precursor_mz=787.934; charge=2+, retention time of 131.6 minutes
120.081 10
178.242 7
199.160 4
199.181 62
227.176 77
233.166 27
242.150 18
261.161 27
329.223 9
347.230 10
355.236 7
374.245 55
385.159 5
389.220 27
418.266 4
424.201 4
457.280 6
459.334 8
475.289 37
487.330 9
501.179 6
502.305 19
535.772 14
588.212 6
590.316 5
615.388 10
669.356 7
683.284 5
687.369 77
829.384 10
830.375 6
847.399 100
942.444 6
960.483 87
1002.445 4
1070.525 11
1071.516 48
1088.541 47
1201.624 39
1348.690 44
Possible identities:
1. IIFLQIC[Carbamidomethyl]PDGASIK (99%)
PTMs: carbamidomethylation on C7
Share of listed intensity explained: 95%
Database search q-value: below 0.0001
Residues the ladder does not order: S12-K14
What each peak is:
120.081 10 Imm-F
178.242 7 ?
199.160 4 ?
199.181 62 a2
227.176 77 b2
233.166 27 int IF-CO
242.150 18 int LQ
261.161 27 int IF
329.223 9 ?
347.230 10 y3
355.236 7 int LQI
374.245 55 b3
385.159 5 ?
389.220 27 int FLQ
418.266 4 y4
424.201 4 y8++
457.280 6 y5-H2O
459.334 8 a4
475.289 37 y5
487.330 9 b4
501.179 6 ?
502.305 19 int IFLQ
535.772 14 y10-H2O++
588.212 6 ?
590.316 5 y6
615.388 10 b5
669.356 7 y7-H2O
683.284 5 ?
687.369 77 y7
829.384 10 y8-H2O
830.375 6 y8-NH3
847.399 100 y8
942.444 6 ?
960.483 87 y9
1002.445 4 ?
1070.525 11 y10-H2O
1071.516 48 y10-NH3
1088.541 47 y10
1201.624 39 y11
1348.690 44 y12

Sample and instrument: Sampled organism(s): Caenorhabditis elegans. Digestion of the proteins employed trypsin. Mass spectrometer: Orbitrap Fusion Lumos. Fragmentation method: HCD.